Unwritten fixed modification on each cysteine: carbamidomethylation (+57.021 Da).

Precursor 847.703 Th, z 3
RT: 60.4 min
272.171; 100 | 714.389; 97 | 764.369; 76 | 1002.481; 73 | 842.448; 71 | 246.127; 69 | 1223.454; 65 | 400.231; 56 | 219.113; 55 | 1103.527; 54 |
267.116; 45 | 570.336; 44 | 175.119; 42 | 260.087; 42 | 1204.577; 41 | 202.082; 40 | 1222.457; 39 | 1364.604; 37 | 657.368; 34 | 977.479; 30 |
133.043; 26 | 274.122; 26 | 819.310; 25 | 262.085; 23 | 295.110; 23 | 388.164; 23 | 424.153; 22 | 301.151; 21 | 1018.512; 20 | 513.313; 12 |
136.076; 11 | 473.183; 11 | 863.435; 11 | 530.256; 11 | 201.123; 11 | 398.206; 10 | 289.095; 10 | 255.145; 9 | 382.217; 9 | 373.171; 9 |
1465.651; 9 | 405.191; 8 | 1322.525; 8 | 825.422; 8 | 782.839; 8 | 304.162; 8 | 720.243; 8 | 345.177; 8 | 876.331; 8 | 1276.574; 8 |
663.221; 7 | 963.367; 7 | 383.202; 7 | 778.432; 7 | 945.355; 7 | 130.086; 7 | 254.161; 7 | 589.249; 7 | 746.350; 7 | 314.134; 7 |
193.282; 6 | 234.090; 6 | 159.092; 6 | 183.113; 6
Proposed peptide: CINCDGVGSLTCTTCQGSGIQPR (confident)
Modifications: only the fixed ones; Calculated monoisotopic mass: 2540.0876 Da; Explained intensity: 64%; Bond coverage: 20 of 22; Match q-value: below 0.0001; Neutral mass: 2540.087 Da; Order taken from the database: C1-I2, C4-D5
Labelled peaks: a1 at 133.043 | y1 at 175.119 | internal SL-H2O at 183.113 | internal SL at 201.123 | internal GSG at 202.082 | internal TC-CO at 234.090 | a2 at 246.127 | y2-H2O at 254.161 | y2-NH3 at 255.145 | internal TC at 262.085 | y2 at 272.171 | b2 at 274.122 | internal CQ at 289.095 | internal GVGS at 301.151 | y3-H2O at 382.217 | y3-NH3 at 383.202 | b3 at 388.164 | y3 at 400.231 | y4 at 513.313 | y5 at 570.336 | y6 at 657.368 | b5 at 663.221 | y7 at 714.389 | b6 at 720.243 | b7 at 819.310 | y8-NH3 at 825.422 | y8 at 842.448 | b8 at 876.331 | b9-H2O at 945.355 | b9 at 963.367 | y9 at 1002.481 | y10 at 1103.527 | y11 at 1204.577 | y12 at 1364.604 | y13 at 1465.651

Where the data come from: Sample origin: Cajanus cajan. Sample conditions: material: leaf. The digesting enzyme was trypsin. Analysis was carried out on Q Exactive HF.